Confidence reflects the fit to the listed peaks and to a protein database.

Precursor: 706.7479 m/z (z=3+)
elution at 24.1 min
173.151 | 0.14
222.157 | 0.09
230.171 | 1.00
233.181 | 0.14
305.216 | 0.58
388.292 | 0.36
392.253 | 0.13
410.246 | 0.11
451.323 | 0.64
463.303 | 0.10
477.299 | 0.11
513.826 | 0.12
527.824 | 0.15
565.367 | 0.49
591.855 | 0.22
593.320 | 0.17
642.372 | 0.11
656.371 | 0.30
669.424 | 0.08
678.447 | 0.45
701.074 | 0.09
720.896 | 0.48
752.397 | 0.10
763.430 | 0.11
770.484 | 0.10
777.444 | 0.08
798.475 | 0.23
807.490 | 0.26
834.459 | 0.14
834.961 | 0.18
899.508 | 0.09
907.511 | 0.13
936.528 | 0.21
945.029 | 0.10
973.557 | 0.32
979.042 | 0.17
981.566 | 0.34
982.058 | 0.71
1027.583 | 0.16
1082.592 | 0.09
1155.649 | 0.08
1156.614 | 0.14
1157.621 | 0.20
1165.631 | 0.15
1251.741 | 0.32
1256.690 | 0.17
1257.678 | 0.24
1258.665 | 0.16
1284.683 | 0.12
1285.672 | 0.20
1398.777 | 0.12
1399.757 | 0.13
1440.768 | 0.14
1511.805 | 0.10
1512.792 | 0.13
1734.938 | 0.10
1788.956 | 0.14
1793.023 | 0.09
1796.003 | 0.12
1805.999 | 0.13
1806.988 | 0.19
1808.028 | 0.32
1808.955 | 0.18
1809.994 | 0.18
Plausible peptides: {"(+304.21)-SK(+304.21)ETQEELNK(+304.21)": "99%"}
PTMs: a TMTpro tag on the N-terminus, a TMTpro tag on K2 and a TMTpro tag on K10; Elemental formula: C73[13C]21H159N17[15N]6O30; Cleavages seen: 8 of 9; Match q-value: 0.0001
Peak assignments: y1 451.323, y2 565.367, y3 678.447, y4 807.490, y5 936.528, y7 1165.631, b1 392.253, b3++ 477.299, b4++ 527.824, b5++ 591.855, b6++ 656.371, b7 1440.768, b7++ 720.896, b8++ 777.444, b9++ 834.459, p-NH3+++ 701.074, intact tag 305.216, b9++ 13C 834.961

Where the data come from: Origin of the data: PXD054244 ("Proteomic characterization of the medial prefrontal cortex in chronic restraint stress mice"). Biological source: Mus musculus. Sample details: material: medial prefrontal cortex. Proteolysis was carried out with trypsin. Spectrometer: Orbitrap Fusion Lumos.